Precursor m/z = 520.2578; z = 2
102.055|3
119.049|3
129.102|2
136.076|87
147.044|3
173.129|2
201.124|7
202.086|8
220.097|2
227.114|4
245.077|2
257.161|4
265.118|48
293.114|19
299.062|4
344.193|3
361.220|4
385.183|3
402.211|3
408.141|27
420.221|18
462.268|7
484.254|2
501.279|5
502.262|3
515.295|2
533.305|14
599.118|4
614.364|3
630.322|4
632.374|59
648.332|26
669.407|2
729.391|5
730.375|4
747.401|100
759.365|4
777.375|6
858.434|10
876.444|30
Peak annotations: immonium E at 102.055; immonium Y at 136.076; internal ED at 245.077; y2-NH3 at 257.161; a2 at 265.118; b2 at 293.114; y3-NH3 at 344.193; y3 at 361.220; internal GTSR at 402.211; b3 at 408.141; y4 at 462.268; y5-H2O at 501.279; y5-NH3 at 502.262; y6-H2O at 614.364; y6 at 632.374; y7-H2O at 729.391; y7-NH3 at 730.375; y7 at 747.401; y8-H2O at 858.434; y8 at 876.444
Assignment: YEDIGTSRV
Estimated probability: 99%
Mods: none; Molecular formula: C44H70N12O17; Monoisotopic mass: 1038.4982 Da; Matched intensity: 78%; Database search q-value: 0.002; Protein: Transmembrane protein adipocyte-associated 1 (TPRA1, Q86W33); Residues: 35-43; Precursor neutral mass: 1038.501 Da; Order not shown by the fragments: I4-G5, S7-V9

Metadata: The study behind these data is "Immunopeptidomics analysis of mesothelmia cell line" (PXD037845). Sample from Homo sapiens. Proteolytic digestion was not part of the sample preparation. These spectra were measured on Orbitrap Fusion.